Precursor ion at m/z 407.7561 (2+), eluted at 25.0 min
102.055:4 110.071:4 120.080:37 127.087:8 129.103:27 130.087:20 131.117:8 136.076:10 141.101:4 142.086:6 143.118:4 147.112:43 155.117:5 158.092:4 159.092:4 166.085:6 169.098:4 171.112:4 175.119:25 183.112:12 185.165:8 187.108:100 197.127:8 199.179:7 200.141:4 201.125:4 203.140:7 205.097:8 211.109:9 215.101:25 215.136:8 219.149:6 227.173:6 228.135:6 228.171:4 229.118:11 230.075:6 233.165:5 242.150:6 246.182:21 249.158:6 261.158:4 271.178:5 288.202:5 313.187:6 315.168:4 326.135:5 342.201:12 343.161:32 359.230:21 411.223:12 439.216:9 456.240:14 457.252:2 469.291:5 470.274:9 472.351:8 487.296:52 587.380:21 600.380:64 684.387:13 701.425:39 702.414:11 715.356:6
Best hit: LNDLLVK [0.90]
Calculated monoisotopic mass: 813.4960 Da
Intensity explained: 34%
Backbone bonds with an ion: 6 of 6
Peak labels:
102.055 4 ?
110.071 4 ?
120.080 37 ?
127.087 8 ?
129.103 27 y1-H2O
130.087 20 y1-NH3
131.117 8 ?
136.076 10 ?
141.101 4 ?
142.086 6 ?
143.118 4 ?
147.112 43 y1
155.117 5 ?
158.092 4 ?
159.092 4 ?
166.085 6 ?
169.098 4 ?
171.112 4 ?
175.119 25 ?
183.112 12 ?
185.165 8 ?
187.108 100 ?
197.127 8 ?
199.179 7 ?
200.141 4 a2
201.125 4 ?
203.140 7 ?
205.097 8 ?
211.109 9 b2-NH3
215.101 25 ?
215.136 8 ?
219.149 6 ?
227.173 6 ?
228.135 6 b2
228.171 4 y2-H2O
229.118 11 ?
230.075 6 ?
233.165 5 ?
242.150 6 ?
246.182 21 y2
249.158 6 ?
261.158 4 ?
271.178 5 ?
288.202 5 ?
313.187 6 ?
315.168 4 a3
326.135 5 b3-NH3
342.201 12 internal DLL
343.161 32 b3
359.230 21 ?
411.223 12 ?
439.216 9 b4-NH3
456.240 14 b4
457.252 2 ?
469.291 5 ?
470.274 9 ?
472.351 8 y4
487.296 52 ?
587.380 21 y5
600.380 64 ?
684.387 13 y6-NH3
701.425 39 y6
702.414 11 ?
715.356 6 ?

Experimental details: In terms of species, the sample is from Arabidopsis thaliana. Experimental condition: strain: Col-0; material: seedling nuclei; time: 15-day-old seedlings; medium: MS medium with 1% sucrose; extract: nuclear protein extract. Peptides were produced with trypsin as the protease. Spectra were acquired on Q Exactive Plus.